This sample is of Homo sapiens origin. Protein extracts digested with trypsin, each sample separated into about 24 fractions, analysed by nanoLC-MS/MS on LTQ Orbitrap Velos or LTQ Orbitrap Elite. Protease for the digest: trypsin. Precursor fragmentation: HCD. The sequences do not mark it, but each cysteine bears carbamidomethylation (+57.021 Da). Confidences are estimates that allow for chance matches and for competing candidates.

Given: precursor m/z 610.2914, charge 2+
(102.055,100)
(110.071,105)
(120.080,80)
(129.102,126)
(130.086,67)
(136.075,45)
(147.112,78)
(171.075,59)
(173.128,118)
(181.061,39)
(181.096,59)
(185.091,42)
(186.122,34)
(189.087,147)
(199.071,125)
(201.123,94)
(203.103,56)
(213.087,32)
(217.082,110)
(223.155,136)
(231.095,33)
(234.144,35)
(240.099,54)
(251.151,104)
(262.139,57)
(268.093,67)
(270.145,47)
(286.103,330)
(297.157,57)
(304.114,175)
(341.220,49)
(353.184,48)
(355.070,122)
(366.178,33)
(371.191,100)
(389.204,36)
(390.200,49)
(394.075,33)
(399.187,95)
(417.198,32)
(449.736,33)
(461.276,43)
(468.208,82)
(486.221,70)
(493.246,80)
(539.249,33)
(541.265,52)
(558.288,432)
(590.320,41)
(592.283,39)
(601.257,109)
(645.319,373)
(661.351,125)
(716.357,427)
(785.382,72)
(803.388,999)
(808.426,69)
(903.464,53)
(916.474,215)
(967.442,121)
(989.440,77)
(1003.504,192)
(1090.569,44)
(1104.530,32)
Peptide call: ESSLSASPAQDK (99%)
Elemental formula: C49H82N14O22 | Calculated mass: 1218.5728 Da | Protein match: Enhancer of filamentation 1 (NEDD9, Q14511) | Protein's organism: Homo sapiens | Order taken from the database: E1-S2, P8-A9
Marked peaks: 102.055 [a1] | 129.102 [y1-H2O] | 130.086 [y1-NH3] | 147.112 [y1] | 173.128 [internal SL-CO] | 185.091 [internal SP] | 189.087 [a2] | 199.071 [b2-H2O] | 201.123 [internal SL] | 217.082 [b2] | 262.139 [y2] | 286.103 [b3-H2O] | 297.157 [internal PAQ] | 304.114 [b3] | 389.204 [a4] | 390.200 [y3] | 399.187 [b4-H2O] | 417.198 [b4] | 449.736 [y9-H2O^2] | 486.221 [b5-H2O] | 493.246 [y10-H2O^2] | 541.265 [y5-NH3] | 558.288 [y5] | 645.319 [y6] | 716.357 [y7] | 785.382 [y8-H2O] | 803.388 [y8] | 916.474 [y9] | 1003.504 [y10]